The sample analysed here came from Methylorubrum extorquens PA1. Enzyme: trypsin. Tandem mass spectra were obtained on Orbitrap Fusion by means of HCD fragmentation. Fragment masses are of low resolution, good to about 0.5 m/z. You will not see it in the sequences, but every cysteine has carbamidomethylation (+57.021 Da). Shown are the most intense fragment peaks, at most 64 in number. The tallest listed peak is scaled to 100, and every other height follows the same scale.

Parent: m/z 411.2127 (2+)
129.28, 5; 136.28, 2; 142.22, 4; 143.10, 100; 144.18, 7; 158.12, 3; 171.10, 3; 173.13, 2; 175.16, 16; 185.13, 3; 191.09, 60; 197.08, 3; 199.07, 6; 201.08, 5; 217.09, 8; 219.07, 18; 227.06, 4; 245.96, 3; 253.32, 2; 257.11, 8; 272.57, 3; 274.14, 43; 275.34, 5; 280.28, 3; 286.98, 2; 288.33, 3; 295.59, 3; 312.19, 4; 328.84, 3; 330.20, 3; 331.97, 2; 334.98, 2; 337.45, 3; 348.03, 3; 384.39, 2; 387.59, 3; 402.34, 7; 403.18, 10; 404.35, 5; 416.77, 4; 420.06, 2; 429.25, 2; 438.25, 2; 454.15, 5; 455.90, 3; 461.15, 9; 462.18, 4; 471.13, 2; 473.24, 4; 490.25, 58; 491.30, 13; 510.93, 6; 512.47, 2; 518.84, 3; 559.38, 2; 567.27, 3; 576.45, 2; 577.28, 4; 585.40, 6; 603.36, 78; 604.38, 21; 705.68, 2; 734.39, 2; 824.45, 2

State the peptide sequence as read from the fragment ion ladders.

With m/z 411.2127 and charge 2+, the precursor has a neutral mass of 820.411 Da.

y ladder, read from the C-terminal end, beginning with water plus a proton (19.018):
y1 175.16: +156.14 = R
y2 274.14: +98.98 = V
y3 403.18: +129.04 = E
y4 490.25: +87.07 = S
y5 603.36: +113.11 = L/I
y6 734.39: +131.03 = M
Subtract the last y ion from the whole peptide (MH+): 87.03 = S

Record: peptide SMISEVR, matched; mass 820.411 Da, calculated. These steps cannot tell L from I.

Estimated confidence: very strong
Ion assignments: 175.16 -> y1, 274.14 -> y2, 403.18 -> y3, 490.25 -> y4, 603.36 -> y5, 734.39 -> y6, 219.07 -> b2, 158.12 -> y1-NH3, 257.11 -> y2-NH3, 473.24 -> y4-NH3, 585.40 -> y5-H2O, 201.08 -> b2-H2O, 191.09 -> a2, 491.30 -> y4 M+1, 604.38 -> y5 M+1